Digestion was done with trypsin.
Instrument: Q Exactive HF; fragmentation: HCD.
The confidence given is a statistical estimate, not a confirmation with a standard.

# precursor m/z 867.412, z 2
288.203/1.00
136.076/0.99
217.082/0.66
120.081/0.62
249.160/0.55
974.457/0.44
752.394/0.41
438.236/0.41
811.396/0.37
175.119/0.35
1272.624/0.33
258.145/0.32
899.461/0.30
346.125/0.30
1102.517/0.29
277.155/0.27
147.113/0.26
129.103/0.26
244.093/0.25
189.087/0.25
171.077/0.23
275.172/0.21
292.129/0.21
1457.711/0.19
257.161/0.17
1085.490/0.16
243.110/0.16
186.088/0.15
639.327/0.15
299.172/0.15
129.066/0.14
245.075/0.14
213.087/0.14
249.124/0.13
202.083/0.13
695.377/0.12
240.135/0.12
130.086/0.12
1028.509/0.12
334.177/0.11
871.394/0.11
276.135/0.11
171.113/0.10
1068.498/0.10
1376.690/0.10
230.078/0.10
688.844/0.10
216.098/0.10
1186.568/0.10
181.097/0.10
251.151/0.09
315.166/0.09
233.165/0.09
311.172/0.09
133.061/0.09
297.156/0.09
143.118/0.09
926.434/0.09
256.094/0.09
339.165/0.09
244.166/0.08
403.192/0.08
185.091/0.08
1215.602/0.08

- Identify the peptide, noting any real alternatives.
  YLGQGLQYGSYTDLR [fairly confident, 90%]

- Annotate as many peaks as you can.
  imm Y 136.076
y1 175.119
int. GQG 243.110
a2 249.160
b2 277.155
y2 288.203
int. LGQ 299.172
b3 334.177
y7 811.396
y8 974.457
y9-NH3 1085.490
y9 1102.517
y10 1215.602
y11 1272.624
y13 1457.711